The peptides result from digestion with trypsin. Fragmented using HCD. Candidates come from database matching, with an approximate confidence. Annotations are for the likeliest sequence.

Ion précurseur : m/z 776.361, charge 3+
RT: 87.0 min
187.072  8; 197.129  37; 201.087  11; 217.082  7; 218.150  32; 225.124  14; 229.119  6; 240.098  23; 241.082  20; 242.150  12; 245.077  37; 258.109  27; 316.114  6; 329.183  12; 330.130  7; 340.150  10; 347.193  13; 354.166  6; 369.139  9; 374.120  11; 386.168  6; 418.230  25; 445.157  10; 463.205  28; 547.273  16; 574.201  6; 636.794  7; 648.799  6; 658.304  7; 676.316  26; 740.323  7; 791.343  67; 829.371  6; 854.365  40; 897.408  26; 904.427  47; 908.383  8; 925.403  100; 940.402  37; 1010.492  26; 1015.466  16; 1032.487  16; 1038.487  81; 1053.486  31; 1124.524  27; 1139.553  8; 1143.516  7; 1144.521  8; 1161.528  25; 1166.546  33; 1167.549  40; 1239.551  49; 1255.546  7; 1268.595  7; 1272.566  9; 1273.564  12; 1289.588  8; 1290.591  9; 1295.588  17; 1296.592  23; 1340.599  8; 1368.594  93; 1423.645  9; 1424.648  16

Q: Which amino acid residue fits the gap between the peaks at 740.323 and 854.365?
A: The step is 114.042; asparagine (N) has residue mass 114.043 and matches it.

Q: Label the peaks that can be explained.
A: y2+ +AK at 218.150; y3+ +E at 347.193; y4+ +A at 418.230; y5+ +E at 547.273; y6+ +E at 676.316; y7+ +D at 791.343; y8+ +L at 904.427; y9+ +Q at 1032.487; y10+ +E at 1161.528; y11+ +Q at 1289.588; b2+ +(-17.03)-QI at 225.124; b3+ +E at 354.166; b6+ +DDR at 740.323; b7+ +N at 854.365; b8+ +A at 925.403; b8++ at 463.205; b9+ +L at 1038.487; b10+ +Q at 1166.546; b11+ +E at 1295.588; b12+ +Q at 1423.645; y3-H2O+ at 329.183; y6-H2O+ at 658.304; y9-NH3+ at 1015.466; y10-H2O+ at 1143.516; y11-NH3+ at 1272.566; b8-NH3+ at 908.383; a2+ at 197.129; a8+ at 897.408; a9+ at 1010.492; internal-EA at 201.087; internal-ED-CO at 217.082; internal-LD at 229.119; internal-QE-H2O at 240.098; internal-LQ at 242.150; internal-ED at 245.077; internal-QE at 258.109; internal-EEA at 330.130; internal-DEE at 374.120; internal-QEQ at 386.168; internal-DEEA at 445.157; y10-H2O+ M+1 at 1144.521; b10+ M+1 at 1167.549; y11-NH3+ M+1 at 1273.564; y11+ M+1 at 1290.591; b11+ M+1 at 1296.592; b12+ M+1 at 1424.648

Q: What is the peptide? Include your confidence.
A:
#1 (-17.03)-QIEDDRNALQEQLDEEAEAK | secure

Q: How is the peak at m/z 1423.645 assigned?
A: m/z 1423.645 is labelled b12+, which refers to the first 12 residues (QIEDDRNALQEQ), charge 1+.

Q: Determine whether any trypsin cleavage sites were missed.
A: Total missed: 1 (after R6).